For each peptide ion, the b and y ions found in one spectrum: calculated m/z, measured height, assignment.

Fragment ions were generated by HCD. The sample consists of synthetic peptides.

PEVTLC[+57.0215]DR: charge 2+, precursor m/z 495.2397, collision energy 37
```text
(175.119,440) y1
(227.103,889) b2
(290.146,60) y2
(326.171,90) b3
(427.219,20) b4
(450.177,170) y3
(563.261,240) y4
(664.308,739) y5
(763.377,999) y6
(892.419,719) y7
```

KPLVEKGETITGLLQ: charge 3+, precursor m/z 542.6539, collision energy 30
```text
(147.076,999) y1
(226.155,519) b2
(260.160,210) y2
(339.239,210) b3
(430.266,200) y4
(438.307,70) b4
(491.782,20) b9 2+
(530.306,260) y10 2+
(531.314,460) y5
(548.324,40) b10 2+
(594.827,470) y11 2+
(627.359,280) b12 2+
(644.361,360) y12 2+
(644.398,300) y6
(683.901,370) b13 2+
(700.903,929) y13 2+
(740.443,80) b14 2+
(745.445,260) y7
(874.488,200) y8
(881.509,20) b8
(931.509,340) y9
(982.557,20) b9
(1095.641,40) b10
(1253.710,30) b12
(1366.794,40) b13
```

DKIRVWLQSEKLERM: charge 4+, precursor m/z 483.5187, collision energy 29
```text
(150.058,999) y1
(244.129,30) b2
(274.647,30) y4 2+
(338.694,30) y5 2+
(435.202,91) y3
(446.731,61) y7 2+
(510.761,61) y8 2+
(513.314,61) b4
(520.306,30) b8 2+
(525.621,91) y12 3+
(548.286,151) y4
(563.315,696) y13 3+
(563.822,30) b9 2+
(567.303,91) y9 2+
(606.014,61) y14 3+
(628.343,30) b10 2+
(676.381,30) y5
```

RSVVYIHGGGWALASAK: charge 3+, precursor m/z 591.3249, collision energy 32
```text
(147.113,240) y1
(218.150,150) y2
(303.174,20) b5 2+
(305.182,180) y3
(343.209,20) b3
(376.219,140) y4
(428.245,320) b7 2+
(442.277,160) b4
(456.756,140) b8 2+
(485.267,100) b9 2+
(489.303,80) y5
(513.778,120) b10 2+
(527.775,490) y11 2+
(560.340,90) y6
(584.317,60) y12 2+
(605.341,490) b5
(606.817,200) b11 2+
(642.336,719) b12 2+
(698.878,260) b13 2+
(715.383,20) y14 2+
(718.425,999) b6
(734.396,150) b14 2+
(746.420,40) y7
(777.912,60) b15 2+
(803.441,40) y8
(855.484,50) b7
(860.462,150) y9
(917.484,629) y10
(969.526,20) b9
(1026.548,20) b10
(1054.543,120) y11
```

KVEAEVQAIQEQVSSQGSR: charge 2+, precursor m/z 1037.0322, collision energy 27
```text
(557.293,200) b5
(621.295,599) y6
(656.361,599) b6
(784.420,400) b7
(848.422,400) y8
(855.457,400) b8
(968.541,599) b9
(977.465,400) y9
(1105.523,999) y10
(1218.607,599) y11
(1289.644,599) y12
(1417.703,599) y13
(1516.771,400) y14
```

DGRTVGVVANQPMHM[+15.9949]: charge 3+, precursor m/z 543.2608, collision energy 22
```text
(166.053,210) y1
(266.106,110) y4 2+
(303.112,150) y2
(330.136,20) y5 2+
(343.185,200) b7 2+
(387.157,120) y6 2+
(392.719,390) b8 2+
(422.676,120) y7 2+
(428.238,210) b9 2+
(434.153,50) y3
(472.210,70) y8 2+
(485.259,160) b10 2+
(529.273,50) b5
(531.205,999) y4
(549.289,290) b11 2+
(586.294,130) b6
(659.264,100) y5
(685.363,969) b7
(773.307,370) y6
(784.431,480) b8
(844.344,290) y7
(855.468,200) b9
(943.412,40) y8
(969.511,50) b10
(1097.570,40) b11
```

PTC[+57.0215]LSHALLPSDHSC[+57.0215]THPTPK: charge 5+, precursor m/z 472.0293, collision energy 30
```text
(147.113,120) y1
(199.108,180) b2
(221.637,290) y4 2+
(244.166,639) y2
(345.213,50) y3
(348.660,290) b6 2+
(355.503,120) y9 3+
(359.138,80) b3
(384.179,320) b7 2+
(440.721,220) b8 2+
(442.266,270) y4
(455.207,500) y12 3+
(464.221,110) y8 2+
(492.902,80) y13 3+
(497.263,90) b9 2+
(532.751,140) y9 2+
(559.254,50) b5
(590.264,40) y10 2+
(599.962,50) y16 3+
(628.972,40) y17 3+
(633.780,180) y11 2+
(638.958,30) b17 3+
(666.667,30) y18 3+
(682.307,999) y12 2+
(738.849,230) y13 2+
(880.435,110) b8
(927.435,130) y8
(993.519,90) b9
```

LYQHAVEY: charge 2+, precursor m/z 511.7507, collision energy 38
```text
(182.081,999) y1
(271.640,70) b4 2+
(277.155,80) b2
(307.158,40) b5 2+
(311.124,20) y2
(405.213,120) b3
(455.209,10) y7 2+
(542.272,290) b4
(613.309,599) b5
(618.288,70) y5
(712.378,180) b6
(746.347,10) y6
(841.420,50) b7
(909.410,20) y7
```

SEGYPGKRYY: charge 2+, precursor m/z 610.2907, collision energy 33
```text
(217.082,210) b2
(274.103,370) b3
(392.211,300) y6 2+
(437.167,10) b4
(473.743,30) y7 2+
(501.246,30) y3
(502.253,60) y8 2+
(566.775,30) y9 2+
(629.341,20) y4
(686.362,110) y5
(783.415,999) y6
(946.478,30) y7
(1003.500,180) y8
```

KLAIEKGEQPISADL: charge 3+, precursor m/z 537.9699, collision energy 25
```text
(132.102,260) y1
(242.186,10) b2
(247.129,210) y2
(318.166,10) y3
(405.198,20) y4
(426.307,30) b4
(499.287,60) b9 2+
(529.280,10) y10 2+
(547.814,30) b10 2+
(555.350,20) b5
(604.356,220) b11 2+
(615.335,10) y6
(647.872,120) b12 2+
(683.390,200) b13 2+
(740.904,999) b14 2+
(997.568,30) b9
```

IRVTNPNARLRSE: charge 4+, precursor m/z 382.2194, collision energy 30
```text
(148.060,40) y1
(270.192,130) b2
(314.842,190) y8 3+
(366.212,120) y6 2+
(369.261,60) b3
(423.233,250) y7 2+
(470.309,120) b4
(471.595,60) y12 3+
(471.759,999) y8 2+
(504.278,30) y4
(528.781,90) y9 2+
(579.305,20) y10 2+
(584.352,130) b5
```

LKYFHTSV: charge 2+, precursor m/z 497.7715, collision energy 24
```text
(118.086,50) y1
(205.118,120) y2
(242.186,300) b2
(306.166,90) y3
(395.716,60) b6 2+
(405.250,60) b3
(439.232,180) b7 2+
(441.229,280) y7 2+
(443.225,140) y4
(590.293,70) y5
(689.377,130) b5
(753.357,999) y6
(790.425,80) b6
(881.452,120) y7
```

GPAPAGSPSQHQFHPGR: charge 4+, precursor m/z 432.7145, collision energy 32
```text
(155.081,999) b2
(165.100,100) y3 2+
(175.119,180) y1
(226.119,400) b3
(232.140,60) y2
(233.630,20) y4 2+
(329.193,919) y3
(371.193,20) y6 2+
(397.532,250) y10 3+
(426.543,70) y11 3+
(439.723,220) y7 2+
(445.550,30) y12 3+
(451.230,20) b6
(466.252,310) y4
(469.229,40) y13 3+
(501.580,240) y14 3+
(503.752,40) y8 2+
(538.262,60) b7
(547.268,180) y9 2+
(595.794,729) y10 2+
(613.320,380) y5
(639.310,130) y11 2+
(667.821,430) y12 2+
(703.340,619) y13 2+
(741.379,320) y6
(751.866,40) y14 2+
(878.438,240) y7
(1093.529,20) y9
```

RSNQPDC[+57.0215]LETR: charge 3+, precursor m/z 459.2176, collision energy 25
```text
(175.119,30) y1
(179.595,20) b3 2+
(243.625,60) b4 2+
(244.140,90) b2
(259.650,30) y4 2+
(276.167,240) y2
(292.151,20) b5 2+
(339.666,70) y5 2+
(349.664,70) b6 2+
(358.183,230) b3
(397.179,20) y6 2+
(405.209,539) y3
(429.680,20) b7 2+
(445.705,509) y7 2+
(486.242,999) b4
(509.735,90) y8 2+
(518.293,350) y4
(550.743,20) b9 2+
(566.756,240) y9 2+
(601.267,10) b10 2+
(610.272,999) y10 2+
(678.324,500) y5
(698.322,140) b6
(793.351,150) y6
(858.352,70) b7
(890.404,240) y7
(1018.462,10) y8
```